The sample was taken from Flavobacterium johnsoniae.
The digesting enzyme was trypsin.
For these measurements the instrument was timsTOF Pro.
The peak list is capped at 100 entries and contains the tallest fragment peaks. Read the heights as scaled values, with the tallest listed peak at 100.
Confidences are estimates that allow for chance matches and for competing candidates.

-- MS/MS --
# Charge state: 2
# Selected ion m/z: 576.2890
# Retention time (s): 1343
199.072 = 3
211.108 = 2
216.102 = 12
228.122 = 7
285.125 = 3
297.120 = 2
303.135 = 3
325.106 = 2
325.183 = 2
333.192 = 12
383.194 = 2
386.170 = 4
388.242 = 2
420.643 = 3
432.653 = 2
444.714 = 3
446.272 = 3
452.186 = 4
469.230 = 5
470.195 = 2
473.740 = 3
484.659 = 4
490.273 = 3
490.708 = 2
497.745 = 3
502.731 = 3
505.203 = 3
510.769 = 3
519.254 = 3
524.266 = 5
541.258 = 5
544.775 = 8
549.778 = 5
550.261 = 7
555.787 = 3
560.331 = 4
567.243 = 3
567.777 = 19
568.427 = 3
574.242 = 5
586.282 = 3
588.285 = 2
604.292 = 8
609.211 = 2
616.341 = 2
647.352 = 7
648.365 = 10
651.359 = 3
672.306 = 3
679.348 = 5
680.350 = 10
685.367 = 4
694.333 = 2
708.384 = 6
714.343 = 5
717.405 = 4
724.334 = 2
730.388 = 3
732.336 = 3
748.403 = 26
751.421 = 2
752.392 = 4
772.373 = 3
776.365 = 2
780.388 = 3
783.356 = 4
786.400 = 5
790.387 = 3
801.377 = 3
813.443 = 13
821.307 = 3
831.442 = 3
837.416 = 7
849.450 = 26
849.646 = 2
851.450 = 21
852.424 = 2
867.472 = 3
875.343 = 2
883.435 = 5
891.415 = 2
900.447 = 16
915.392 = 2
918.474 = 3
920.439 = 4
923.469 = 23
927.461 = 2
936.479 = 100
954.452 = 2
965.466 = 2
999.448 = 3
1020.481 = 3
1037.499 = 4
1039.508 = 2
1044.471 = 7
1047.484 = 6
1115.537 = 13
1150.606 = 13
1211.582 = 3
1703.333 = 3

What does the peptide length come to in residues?
It contains 10 residues.

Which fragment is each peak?
y2+ +WK 333.192; y3+ +L 446.272; y5+ +SN 647.352; y6+ +T 748.403; y7+ +T 849.450; y8+ +S 936.479; b2+ +SQ 216.102; b3+ +S 303.135; y6-H2O+ 730.388; y7-H2O+ 831.442; y8-H2O+ 918.474; y9-NH3++ 524.266; b2-NH3+ 199.072; b3-H2O+ 285.125; b4-H2O+ 386.170; b6-H2O+ 574.242; b8-H2O+ 801.377; p-NH3++ 567.777

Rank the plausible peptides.
SQSTTSNLWK [0.99]

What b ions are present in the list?
b2 and b3.